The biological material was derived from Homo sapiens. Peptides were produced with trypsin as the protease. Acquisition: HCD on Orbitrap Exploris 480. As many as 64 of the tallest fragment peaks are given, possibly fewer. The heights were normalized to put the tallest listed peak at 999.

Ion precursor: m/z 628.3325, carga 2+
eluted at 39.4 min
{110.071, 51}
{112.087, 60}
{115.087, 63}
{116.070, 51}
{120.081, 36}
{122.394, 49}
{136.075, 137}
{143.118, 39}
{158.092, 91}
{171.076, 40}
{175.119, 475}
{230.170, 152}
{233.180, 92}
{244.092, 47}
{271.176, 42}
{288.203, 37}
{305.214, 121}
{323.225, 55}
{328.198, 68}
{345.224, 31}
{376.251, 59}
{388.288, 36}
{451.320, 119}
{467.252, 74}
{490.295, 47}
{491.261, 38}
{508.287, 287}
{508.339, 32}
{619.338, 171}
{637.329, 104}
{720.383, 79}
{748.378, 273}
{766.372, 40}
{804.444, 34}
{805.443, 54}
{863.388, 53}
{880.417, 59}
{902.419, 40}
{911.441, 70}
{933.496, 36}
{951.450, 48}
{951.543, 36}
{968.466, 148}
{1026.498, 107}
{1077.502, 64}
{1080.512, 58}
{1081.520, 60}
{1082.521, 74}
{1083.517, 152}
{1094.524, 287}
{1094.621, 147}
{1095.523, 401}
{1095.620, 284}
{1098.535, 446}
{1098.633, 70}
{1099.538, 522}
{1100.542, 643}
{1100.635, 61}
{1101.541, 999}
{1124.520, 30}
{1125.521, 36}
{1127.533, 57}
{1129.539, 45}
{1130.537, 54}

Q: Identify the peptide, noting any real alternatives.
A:
1. (tmtpro)-ANEEYGLR, 99%

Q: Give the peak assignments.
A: 175.119 y1+ +R; 288.203 y2+ +L; 345.224 y3+ +G; 508.287 y4+ +Y; 637.329 y5+ +E; 766.372 y6+ +E; 880.417 y7+ +N; 376.251 b1+ +(tmtpro)-A; 490.295 b2+ +N; 619.338 b3+ +E; 748.378 b4+ +E; 911.441 b5+ +Y; 968.466 b6+ +G; 158.092 y1-NH3+; 271.176 y2-NH3+; 328.198 y3-NH3+; 491.261 y4-NH3+; 863.388 y7-NH3+; 720.383 a4+; 112.087 immonium R-NH3; 136.075 immonium Y; 305.214 intact tag

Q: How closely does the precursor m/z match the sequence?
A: The mass error is -2.0 ppm, as the calculated m/z is 628.3337.

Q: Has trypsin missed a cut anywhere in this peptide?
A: Missed cleavages: none.

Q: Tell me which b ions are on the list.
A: b1, b2, b3, b4, b5 and b6.

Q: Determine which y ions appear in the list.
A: y1, y2, y3, y4, y5, y6 and y7.